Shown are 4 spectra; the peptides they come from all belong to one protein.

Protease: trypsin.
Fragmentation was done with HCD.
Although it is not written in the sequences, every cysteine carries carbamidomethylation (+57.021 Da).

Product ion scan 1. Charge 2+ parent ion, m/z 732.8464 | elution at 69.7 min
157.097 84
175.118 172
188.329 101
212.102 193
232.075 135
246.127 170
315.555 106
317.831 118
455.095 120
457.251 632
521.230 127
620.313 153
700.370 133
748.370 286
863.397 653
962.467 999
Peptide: GTACIVDQYPNAR
Match confidence: 0.99
Could also be: none close
Assigned peaks:
157.097 84 = n/a
175.118 172 = y1
188.329 101 = n/a
212.102 193 = b3-H2O
232.075 135 = int(AC)
246.127 170 = n/a
315.555 106 = n/a
317.831 118 = n/a
455.095 120 = n/a
457.251 632 = y4
521.230 127 = n/a
620.313 153 = y5
700.370 133 = n/a
748.370 286 = y6
863.397 653 = y7
962.467 999 = y8

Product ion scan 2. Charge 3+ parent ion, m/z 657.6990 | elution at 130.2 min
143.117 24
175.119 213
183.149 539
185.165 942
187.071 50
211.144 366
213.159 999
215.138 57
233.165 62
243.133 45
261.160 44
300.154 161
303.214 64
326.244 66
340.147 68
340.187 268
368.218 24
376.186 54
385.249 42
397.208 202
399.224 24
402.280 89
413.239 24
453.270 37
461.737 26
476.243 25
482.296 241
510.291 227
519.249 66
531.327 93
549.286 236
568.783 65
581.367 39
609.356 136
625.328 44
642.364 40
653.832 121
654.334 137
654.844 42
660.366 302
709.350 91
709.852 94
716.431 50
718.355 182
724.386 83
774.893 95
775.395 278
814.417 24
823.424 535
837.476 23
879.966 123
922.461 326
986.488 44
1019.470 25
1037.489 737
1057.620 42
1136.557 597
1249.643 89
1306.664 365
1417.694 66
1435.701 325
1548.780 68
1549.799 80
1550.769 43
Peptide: VIIPLEGLVDFDEEVKR
Match confidence: 0.99
Could also be: none close
Assigned peaks:
143.117 24 = n/a
175.119 213 = y1
183.149 539 = int(IP-CO)
185.165 942 = a2
187.071 50 = int(EG)
211.144 366 = int(IP)
213.159 999 = b2
215.138 57 = int(LE-CO)
233.165 62 = n/a
243.133 45 = int(LE)
261.160 44 = n/a
300.154 161 = int(LEG)
303.214 64 = y2
326.244 66 = b3
340.147 68 = n/a
340.187 268 = int(PLE)
368.218 24 = n/a
376.186 54 = n/a
385.249 42 = n/a
397.208 202 = int(PLEG)
399.224 24 = int(EGLV)
402.280 89 = y3
413.239 24 = int(LEGL)
453.270 37 = int(IPLE)
461.737 26 = y7(2+)
476.243 25 = n/a
482.296 241 = n/a
510.291 227 = int(PLEGL)
519.249 66 = y8(2+)
531.327 93 = y4
549.286 236 = y14(3+)
568.783 65 = y9(2+)
581.367 39 = n/a
609.356 136 = int(PLEGLV)
625.328 44 = y10(2+)
642.364 40 = n/a
653.832 121 = y11(2+)
654.334 137 = y11(2+) M+1
654.844 42 = n/a
660.366 302 = y5
709.350 91 = y12-H2O(2+)
709.852 94 = y12-H2O(2+) M+1
716.431 50 = n/a
718.355 182 = y12(2+)
724.386 83 = n/a
774.893 95 = y13(2+)
775.395 278 = y6
814.417 24 = y14-H2O(2+)
823.424 535 = y14(2+)
837.476 23 = n/a
879.966 123 = y15(2+)
922.461 326 = y7
986.488 44 = n/a
1019.470 25 = y8-H2O
1037.489 737 = y8
1057.620 42 = n/a
1136.557 597 = y9
1249.643 89 = y10
1306.664 365 = y11
1417.694 66 = y12-H2O
1435.701 325 = y12
1548.780 68 = y13
1549.799 80 = n/a
1550.769 43 = n/a

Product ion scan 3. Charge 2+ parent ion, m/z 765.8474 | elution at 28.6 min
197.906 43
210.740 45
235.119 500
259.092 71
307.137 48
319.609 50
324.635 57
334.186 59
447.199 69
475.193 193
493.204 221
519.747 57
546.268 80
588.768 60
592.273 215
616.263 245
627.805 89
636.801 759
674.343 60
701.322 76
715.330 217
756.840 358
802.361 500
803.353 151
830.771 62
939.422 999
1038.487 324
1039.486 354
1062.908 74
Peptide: EEPHVHSVGHCSR
Match confidence: 0.99
Could also be: none close
Assigned peaks:
197.906 43 = n/a
210.740 45 = n/a
235.119 500 = int(PH)
259.092 71 = b2
307.137 48 = n/a
319.609 50 = n/a
324.635 57 = n/a
334.186 59 = int(PHV)
447.199 69 = n/a
475.193 193 = b4-H2O
493.204 221 = b4
519.747 57 = y9(2+)
546.268 80 = n/a
588.768 60 = n/a
592.273 215 = b5
616.263 245 = y5
627.805 89 = y11-H2O(2+)
636.801 759 = y11(2+)
674.343 60 = n/a
701.322 76 = y12(2+)
715.330 217 = y6
756.840 358 = precursor-H2O(2+)
802.361 500 = y7
803.353 151 = n/a
830.771 62 = n/a
939.422 999 = y8
1038.487 324 = y9
1039.486 354 = y9 M+1
1062.908 74 = n/a

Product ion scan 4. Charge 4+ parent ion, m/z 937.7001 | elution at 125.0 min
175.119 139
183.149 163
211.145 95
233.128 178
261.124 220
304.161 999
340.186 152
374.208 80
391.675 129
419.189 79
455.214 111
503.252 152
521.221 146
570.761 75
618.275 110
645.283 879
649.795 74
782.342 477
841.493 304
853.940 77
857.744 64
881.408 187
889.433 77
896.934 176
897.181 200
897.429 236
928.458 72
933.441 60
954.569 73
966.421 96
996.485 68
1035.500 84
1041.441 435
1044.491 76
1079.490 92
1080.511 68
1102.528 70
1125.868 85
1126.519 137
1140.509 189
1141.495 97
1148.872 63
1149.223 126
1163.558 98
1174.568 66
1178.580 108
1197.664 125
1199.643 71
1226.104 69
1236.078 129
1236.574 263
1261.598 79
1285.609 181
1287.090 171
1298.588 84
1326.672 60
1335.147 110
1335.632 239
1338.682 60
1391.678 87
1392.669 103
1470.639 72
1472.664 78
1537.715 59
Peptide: YPLEDGSGFLVVATTRPETMLGDSAVCVHPEDER
Match confidence: 0.99
Could also be: none close
Assigned peaks:
175.119 139 = y1
183.149 163 = int(PL-CO)
211.145 95 = int(PL)
233.128 178 = a2
261.124 220 = b2
304.161 999 = y2
340.186 152 = int(PLE)
374.208 80 = b3
391.675 129 = y6(2+)
419.189 79 = y3
455.214 111 = int(PLED)
503.252 152 = b4
521.221 146 = y8(2+)
570.761 75 = y9(2+)
618.275 110 = b5
645.283 879 = y5
649.795 74 = y11(2+)
782.342 477 = y6
841.493 304 = n/a
853.940 77 = b16(2+)
857.744 64 = n/a
881.408 187 = y7
889.433 77 = n/a
896.934 176 = y33(4+)
897.181 200 = y33(4+) M+1
897.429 236 = y33(4+) M+2
928.458 72 = n/a
933.441 60 = precursor-NH3(4+)
954.569 73 = n/a
966.421 96 = b9
996.485 68 = n/a
1035.500 84 = n/a
1041.441 435 = y8
1044.491 76 = n/a
1079.490 92 = b10
1080.511 68 = n/a
1102.528 70 = n/a
1125.868 85 = n/a
1126.519 137 = n/a
1140.509 189 = y9
1141.495 97 = y20-NH3(2+)
1148.872 63 = b32(3+)
1149.223 126 = n/a
1163.558 98 = n/a
1174.568 66 = n/a
1178.580 108 = b11
1197.664 125 = n/a
1199.643 71 = n/a
1226.104 69 = n/a
1236.078 129 = y22(2+)
1236.574 263 = y22(2+) M+1
1261.598 79 = n/a
1285.609 181 = y23(2+)
1287.090 171 = n/a
1298.588 84 = y11
1326.672 60 = n/a
1335.147 110 = y24(2+)
1335.632 239 = n/a
1338.682 60 = n/a
1391.678 87 = y25(2+)
1392.669 103 = n/a
1470.639 72 = y13
1472.664 78 = n/a
1537.715 59 = n/a

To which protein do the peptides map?
Valine--tRNA ligase (valS, Q6MQK8, Bdellovibrio bacteriovorus).

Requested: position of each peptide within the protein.
YPLEDGSGFLVVATTRPETMLGDSAVCVHPEDER (207-240), EEPHVHSVGHCSR (338-350), GTACIVDQYPNAR (710-722), VIIPLEGLVDFDEEVKR (820-836).

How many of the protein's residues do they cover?
77/894 residues (9%).